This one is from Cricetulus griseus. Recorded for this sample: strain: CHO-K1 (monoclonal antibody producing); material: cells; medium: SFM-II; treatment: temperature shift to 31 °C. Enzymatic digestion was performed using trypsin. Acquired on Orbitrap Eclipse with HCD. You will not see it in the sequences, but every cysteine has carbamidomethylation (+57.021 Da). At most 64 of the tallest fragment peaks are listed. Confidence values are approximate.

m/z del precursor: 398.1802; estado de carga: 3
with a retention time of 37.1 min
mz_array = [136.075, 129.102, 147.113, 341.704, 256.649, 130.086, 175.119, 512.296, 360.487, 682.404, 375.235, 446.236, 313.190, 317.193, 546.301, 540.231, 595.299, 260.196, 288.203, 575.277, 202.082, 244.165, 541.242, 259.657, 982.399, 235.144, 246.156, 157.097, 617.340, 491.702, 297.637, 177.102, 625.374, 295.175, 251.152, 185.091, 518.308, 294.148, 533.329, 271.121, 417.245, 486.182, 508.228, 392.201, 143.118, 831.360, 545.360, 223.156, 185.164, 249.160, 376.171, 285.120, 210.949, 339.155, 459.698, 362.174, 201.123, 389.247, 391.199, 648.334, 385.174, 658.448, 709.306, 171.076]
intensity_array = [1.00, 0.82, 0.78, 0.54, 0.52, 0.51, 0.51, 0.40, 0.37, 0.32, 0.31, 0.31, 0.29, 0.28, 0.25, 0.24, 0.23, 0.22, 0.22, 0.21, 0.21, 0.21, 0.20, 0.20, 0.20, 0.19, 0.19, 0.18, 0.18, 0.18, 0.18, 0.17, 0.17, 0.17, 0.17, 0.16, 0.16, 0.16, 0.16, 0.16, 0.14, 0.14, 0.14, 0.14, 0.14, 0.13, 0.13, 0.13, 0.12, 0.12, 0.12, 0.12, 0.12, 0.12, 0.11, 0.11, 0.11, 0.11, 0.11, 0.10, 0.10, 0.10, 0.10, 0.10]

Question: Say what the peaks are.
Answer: y1 +K (147.11), y2 +M(ox) (294.15), y4++ +YH (297.64), y5 +D (709.31), y8 +SGE (982.40), y8++ (491.70), y9++ +P (540.23), y9+++ (360.49), y1-H2O (129.10), y1-NH3 (130.09), y7-CH4SO (831.36), y9-CH4SO++ (508.23), PSGED internal (486.18), immonium Y (136.08)

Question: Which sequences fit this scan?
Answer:
#1 LPSGEDYHM(ox)K 99%
Probable second peptide in the scan: FRELAEEAAR (3+, m/z 397.87): y1 (175.12), y2 (246.16), y3 (317.19), y4 (446.24), b4 (546.30), y5 (575.28), b5 (617.34)